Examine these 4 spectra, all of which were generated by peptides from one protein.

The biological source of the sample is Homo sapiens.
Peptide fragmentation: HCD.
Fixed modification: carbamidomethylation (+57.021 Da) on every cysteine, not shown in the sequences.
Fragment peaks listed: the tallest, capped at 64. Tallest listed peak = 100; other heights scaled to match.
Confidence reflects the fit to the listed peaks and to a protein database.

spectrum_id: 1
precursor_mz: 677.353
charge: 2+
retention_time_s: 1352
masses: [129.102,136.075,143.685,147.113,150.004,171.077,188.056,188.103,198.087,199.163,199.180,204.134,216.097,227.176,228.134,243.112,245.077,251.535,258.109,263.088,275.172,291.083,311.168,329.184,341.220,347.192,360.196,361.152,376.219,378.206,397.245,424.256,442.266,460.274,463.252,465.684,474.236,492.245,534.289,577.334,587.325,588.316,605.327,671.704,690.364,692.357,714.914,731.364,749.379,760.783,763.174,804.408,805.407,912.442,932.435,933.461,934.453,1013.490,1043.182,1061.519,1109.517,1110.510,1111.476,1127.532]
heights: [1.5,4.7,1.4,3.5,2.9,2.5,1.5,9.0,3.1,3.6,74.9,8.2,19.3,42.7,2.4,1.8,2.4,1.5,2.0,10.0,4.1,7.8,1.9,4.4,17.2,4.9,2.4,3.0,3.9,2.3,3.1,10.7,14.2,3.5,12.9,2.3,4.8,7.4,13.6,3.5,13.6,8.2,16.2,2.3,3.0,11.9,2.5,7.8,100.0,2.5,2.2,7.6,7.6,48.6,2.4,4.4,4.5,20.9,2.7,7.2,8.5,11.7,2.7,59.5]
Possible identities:
- IINTYGSAASTAGK (prob. 99%)
Labelled peaks: 749.379 is b7; 199.180 is a2; 1127.532 is y12; 912.442 is y10; 227.176 is b2; 1013.490 is y11; 216.097 is int NT; 341.220 is b3; 605.327 is b5; 442.266 is b4; 534.289 is y6; 463.252 is y5; 692.357 is y8; 1110.510 is y12-NH3; 424.256 is b4-H2O; 188.103 is int NT-CO; 1109.517 is y12-H2O; 204.134 is y2; 492.245 is int INTY; 1061.519 is b11-H2O; 136.075 is imm Y; 329.184 is int INT; 275.172 is y3; 376.219 is y4; 147.113 is y1; 577.334 is a5; 198.087 is int NT-H2O; 228.134 is int IN; 129.102 is y1-H2O

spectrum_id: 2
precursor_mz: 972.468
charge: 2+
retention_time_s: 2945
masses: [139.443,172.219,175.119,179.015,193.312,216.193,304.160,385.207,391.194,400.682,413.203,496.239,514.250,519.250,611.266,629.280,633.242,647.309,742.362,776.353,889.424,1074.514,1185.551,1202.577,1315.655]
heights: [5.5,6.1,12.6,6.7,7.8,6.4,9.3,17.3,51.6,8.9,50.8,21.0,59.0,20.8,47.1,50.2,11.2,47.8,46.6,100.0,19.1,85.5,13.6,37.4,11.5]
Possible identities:
- (pyro)-QSTLTDIQGQIEQQSER (prob. 99%)
Labelled peaks: 776.353 is y6; 1074.514 is y9; 514.250 is b5; 391.194 is y3; 413.203 is b4; 629.280 is b6; 647.309 is y5; 611.266 is b6-H2O; 742.362 is b7; 1202.577 is y10; 496.239 is b5-H2O; 519.250 is y4; 889.424 is y7; 385.207 is a4; 1185.551 is y10-NH3; 175.119 is y1; 1315.655 is y11; 304.160 is y2

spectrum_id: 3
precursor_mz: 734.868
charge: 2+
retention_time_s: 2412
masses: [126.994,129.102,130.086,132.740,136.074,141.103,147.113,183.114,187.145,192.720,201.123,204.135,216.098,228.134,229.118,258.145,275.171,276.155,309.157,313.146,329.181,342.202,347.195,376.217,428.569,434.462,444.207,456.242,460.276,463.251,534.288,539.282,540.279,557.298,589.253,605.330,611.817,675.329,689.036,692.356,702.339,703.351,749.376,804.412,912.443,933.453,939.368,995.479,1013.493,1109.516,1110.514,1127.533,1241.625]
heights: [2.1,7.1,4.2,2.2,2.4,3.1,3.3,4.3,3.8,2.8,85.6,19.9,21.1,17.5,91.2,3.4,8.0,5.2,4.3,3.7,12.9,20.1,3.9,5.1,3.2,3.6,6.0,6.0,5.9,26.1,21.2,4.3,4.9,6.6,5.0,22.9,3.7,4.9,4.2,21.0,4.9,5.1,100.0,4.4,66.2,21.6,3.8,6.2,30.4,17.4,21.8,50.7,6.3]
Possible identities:
- DIINTYGSAASTAGK (prob. 99%)
Labelled peaks: 749.376 is y9; 229.118 is b2; 201.123 is a2; 912.443 is y10; 1127.533 is y12; 1013.493 is y11; 463.251 is y5; 605.330 is y7; 1110.514 is y12-NH3; 534.288 is y6; 216.098 is int NT; 692.356 is y8; 342.202 is b3; 204.135 is y2; 228.134 is int IN; 1109.516 is y12-H2O; 329.181 is int INT; 275.171 is y3; 129.102 is y1-H2O; 557.298 is b5; 995.479 is y11-H2O; 456.242 is b4; 376.217 is y4; 702.339 is b6-H2O; 675.329 is y8-NH3; 539.282 is b5-H2O; 130.086 is y1-NH3; 258.145 is y3-NH3; 147.113 is y1; 136.074 is imm Y

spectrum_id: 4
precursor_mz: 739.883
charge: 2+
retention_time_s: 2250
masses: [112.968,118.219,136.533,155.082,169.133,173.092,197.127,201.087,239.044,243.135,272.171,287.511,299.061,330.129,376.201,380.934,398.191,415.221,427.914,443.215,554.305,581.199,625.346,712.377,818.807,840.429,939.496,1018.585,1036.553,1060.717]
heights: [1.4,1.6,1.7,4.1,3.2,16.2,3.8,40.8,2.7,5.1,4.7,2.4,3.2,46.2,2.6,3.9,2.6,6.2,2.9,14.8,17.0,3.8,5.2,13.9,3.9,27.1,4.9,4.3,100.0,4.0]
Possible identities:
- AEELPVGASAGPQPR (prob. 99%)
Labelled peaks: 1036.553 is y11; 330.129 is b3; 201.087 is b2; 840.429 is y9; 554.305 is y5; 173.092 is a2; 443.215 is b4; 712.377 is y7; 415.221 is a4; 625.346 is y6; 243.135 is int EL; 939.496 is y10; 272.171 is y2; 155.082 is int GP; 197.127 is int PV; 169.133 is int PV-CO

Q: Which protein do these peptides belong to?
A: Beta-taxilin (TXLNB, Q8N3L3).

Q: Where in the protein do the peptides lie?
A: DIINTYGSAASTAGK (65-79), IINTYGSAASTAGK (66-79), QSTLTDIQGQIEQQSER (251-267), AEELPVGASAGPQPR (659-673).

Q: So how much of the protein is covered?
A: The protein has 684 residues and they cover 47 of them (7%).